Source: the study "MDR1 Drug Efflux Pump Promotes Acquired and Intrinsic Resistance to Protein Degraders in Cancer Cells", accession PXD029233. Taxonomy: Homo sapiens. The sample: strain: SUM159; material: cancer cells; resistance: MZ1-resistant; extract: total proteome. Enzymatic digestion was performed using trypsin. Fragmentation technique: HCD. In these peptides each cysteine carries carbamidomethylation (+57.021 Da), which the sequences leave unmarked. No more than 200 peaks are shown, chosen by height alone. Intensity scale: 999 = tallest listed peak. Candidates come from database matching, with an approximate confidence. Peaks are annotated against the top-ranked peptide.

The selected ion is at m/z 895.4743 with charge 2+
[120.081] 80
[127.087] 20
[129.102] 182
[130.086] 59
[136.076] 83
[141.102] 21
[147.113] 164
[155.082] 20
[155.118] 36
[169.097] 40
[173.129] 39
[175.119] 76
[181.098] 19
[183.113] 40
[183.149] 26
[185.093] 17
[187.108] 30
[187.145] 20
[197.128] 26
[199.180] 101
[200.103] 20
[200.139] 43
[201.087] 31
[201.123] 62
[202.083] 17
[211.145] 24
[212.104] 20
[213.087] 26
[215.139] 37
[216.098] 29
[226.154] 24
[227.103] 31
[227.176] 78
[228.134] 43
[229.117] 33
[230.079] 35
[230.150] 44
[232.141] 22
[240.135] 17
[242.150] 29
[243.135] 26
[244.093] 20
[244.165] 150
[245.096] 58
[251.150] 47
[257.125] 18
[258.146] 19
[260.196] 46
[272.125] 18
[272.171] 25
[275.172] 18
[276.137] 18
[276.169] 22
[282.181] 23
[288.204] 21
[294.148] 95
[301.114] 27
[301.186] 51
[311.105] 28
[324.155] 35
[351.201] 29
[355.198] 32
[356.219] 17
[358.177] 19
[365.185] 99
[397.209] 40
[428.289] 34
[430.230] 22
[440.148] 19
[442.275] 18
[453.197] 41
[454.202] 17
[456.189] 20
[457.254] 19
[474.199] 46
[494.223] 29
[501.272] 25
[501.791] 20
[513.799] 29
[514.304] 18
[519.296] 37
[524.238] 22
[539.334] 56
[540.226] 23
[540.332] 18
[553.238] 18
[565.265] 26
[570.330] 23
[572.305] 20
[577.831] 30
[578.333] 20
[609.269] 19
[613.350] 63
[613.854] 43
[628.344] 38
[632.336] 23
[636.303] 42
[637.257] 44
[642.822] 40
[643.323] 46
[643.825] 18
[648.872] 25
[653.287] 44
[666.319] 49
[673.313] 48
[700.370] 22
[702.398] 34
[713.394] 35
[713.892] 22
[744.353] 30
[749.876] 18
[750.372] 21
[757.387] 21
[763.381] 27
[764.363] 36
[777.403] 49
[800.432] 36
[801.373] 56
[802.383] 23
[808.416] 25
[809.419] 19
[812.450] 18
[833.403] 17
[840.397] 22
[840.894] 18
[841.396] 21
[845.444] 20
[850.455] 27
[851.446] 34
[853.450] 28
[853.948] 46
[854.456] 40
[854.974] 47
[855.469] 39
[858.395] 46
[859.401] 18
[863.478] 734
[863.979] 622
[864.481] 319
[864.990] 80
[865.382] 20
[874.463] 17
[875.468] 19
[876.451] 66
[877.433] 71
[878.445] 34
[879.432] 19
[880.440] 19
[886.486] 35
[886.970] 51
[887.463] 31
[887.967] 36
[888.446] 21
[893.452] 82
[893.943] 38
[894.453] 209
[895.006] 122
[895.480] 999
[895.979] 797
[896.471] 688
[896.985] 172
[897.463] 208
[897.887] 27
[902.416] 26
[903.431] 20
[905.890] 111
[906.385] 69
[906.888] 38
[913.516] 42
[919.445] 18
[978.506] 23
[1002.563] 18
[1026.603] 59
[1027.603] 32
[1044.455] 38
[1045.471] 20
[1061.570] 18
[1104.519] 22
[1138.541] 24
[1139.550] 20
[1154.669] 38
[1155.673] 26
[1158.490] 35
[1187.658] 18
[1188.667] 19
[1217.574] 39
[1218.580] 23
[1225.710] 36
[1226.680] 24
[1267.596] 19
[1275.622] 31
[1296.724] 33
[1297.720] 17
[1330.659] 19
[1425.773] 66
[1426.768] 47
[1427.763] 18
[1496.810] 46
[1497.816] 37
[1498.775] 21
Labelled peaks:
147.11  y1
294.15  y2
365.19  y3
494.22  y4
565.27  y5
636.30  y6
764.36  y7
877.43  y8
570.33  b6
800.43  b8
913.52  b9
457.25  b9^2
1026.60  b10
513.80  b10^2
1154.67  b11
577.83  b11^2
1225.71  b12
613.35  b12^2
1296.72  b13
648.87  b13^2
1425.77  b14
713.39  b14^2
1496.81  b15
129.10  y1-H2O
130.09  y1-NH3
230.15  y2-CH4SO
276.14  y2-H2O
301.19  y3-CH4SO
501.27  y5-CH4SO
572.31  y6-CH4SO
430.23  y8-H2O^2
808.42  y16-H2O^2
863.48  precursor-CH4SO^2
886.49  precursor-H2O^2
886.97  precursor-NH3^2
895.48  precursor^2
216.10  int. AGS
228.13  int. VAG
272.13  int. AAE
356.22  int. ELI
514.30  b10^2 iso1
578.33  b11^2 iso1
613.85  b12^2 iso1
713.89  b14^2 iso1
863.98  precursor-CH4SO^2 iso1
864.48  precursor-CH4SO^2 iso2
864.99  precursor-CH4SO^2 iso3
878.45  y8 iso1
895.98  precursor^2 iso1
1027.60  b10 iso1
1155.67  b11 iso1
1297.72  b13 iso1
1426.77  b14 iso1
1427.76  b14 iso2
1497.82  b15 iso1
Interpretation: RVAGSVTELIQAAEAM[+15.9949]K
P(correct): 99%
Molecular formula: C75H132N22O26S
Monoisotopic mass: 1788.9404 Da
Mass error: -3.5 ppm
Matched intensity: 49%
Bond coverage: 10 of 16
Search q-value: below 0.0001
Protein: Talin-1 (TLN1, Q9Y490)
Organism: Homo sapiens
Measured neutral mass: 1788.934 Da
Order not shown by the fragments: R1-V6, T7-E8